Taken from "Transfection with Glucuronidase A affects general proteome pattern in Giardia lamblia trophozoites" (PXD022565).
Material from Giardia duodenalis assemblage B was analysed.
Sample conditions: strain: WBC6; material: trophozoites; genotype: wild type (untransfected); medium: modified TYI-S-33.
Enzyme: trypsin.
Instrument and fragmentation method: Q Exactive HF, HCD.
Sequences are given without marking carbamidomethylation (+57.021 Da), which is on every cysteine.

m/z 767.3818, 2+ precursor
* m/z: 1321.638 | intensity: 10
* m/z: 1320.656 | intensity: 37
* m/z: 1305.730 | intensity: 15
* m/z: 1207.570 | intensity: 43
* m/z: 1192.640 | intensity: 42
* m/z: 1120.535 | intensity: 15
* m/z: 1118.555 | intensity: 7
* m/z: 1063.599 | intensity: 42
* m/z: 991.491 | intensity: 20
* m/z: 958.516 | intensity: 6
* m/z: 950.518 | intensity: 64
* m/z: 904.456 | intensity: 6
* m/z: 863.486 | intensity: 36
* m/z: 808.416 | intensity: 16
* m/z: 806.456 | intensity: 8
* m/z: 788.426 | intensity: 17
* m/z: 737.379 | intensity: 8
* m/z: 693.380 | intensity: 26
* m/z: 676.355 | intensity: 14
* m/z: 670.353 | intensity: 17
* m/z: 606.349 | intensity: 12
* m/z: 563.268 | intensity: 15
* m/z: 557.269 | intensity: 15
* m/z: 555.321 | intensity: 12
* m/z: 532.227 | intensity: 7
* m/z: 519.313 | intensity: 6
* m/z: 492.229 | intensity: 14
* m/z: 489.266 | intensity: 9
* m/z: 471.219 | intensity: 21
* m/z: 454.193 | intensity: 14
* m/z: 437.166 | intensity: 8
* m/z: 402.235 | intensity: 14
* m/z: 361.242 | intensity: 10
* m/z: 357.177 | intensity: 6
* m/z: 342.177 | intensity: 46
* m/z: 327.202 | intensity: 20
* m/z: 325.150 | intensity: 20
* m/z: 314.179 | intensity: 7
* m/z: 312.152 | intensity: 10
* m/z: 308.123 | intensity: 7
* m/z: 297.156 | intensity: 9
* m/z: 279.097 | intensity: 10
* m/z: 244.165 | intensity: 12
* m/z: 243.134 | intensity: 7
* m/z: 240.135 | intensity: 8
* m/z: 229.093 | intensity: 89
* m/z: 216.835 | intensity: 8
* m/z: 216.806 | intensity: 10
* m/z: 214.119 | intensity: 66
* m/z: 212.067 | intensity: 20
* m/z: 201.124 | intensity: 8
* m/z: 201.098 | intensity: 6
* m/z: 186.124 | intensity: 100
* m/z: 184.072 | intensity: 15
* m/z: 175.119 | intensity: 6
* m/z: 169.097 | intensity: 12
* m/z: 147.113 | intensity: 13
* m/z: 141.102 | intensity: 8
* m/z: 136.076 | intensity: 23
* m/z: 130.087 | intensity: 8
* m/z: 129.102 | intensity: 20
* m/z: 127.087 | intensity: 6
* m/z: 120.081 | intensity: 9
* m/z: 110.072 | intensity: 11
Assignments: a2+ (186.124), b2+ (214.119), y11+ (1207.570), y12+ (1320.656), y1-H2O+ (129.102), y9+ (991.491), b3+ (327.202), y5+ (563.268), y10+ (1120.535), y6+ (676.355), y4+ (492.229), y1+ (147.113), y1-NH3+ (130.087), y8+ (904.456)
Proposed sequence: NVLSESDILASEEK [90%]
Molecular formula: C64H108N16O27
Calculated mass: 1532.7570 Da
Bonds covered: 9 of 13
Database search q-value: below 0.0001
Observed mass: 1532.749 Da
Order not shown by the fragments: N1-V2, D7-I8, S11-E13
Another precursor seems to contribute: NNLELSGLSSSATLK (2+, m/z 767.41): b2+ (229.093), b3+ (342.177), y3+ (361.242), b4+ (471.219), y5+ (519.313), y6+ (606.349), y7+ (693.380), y8+ (806.456), y9+ (863.486), y10+ (950.518), y11+ (1063.599), y12+ (1192.640), y13+ (1305.730)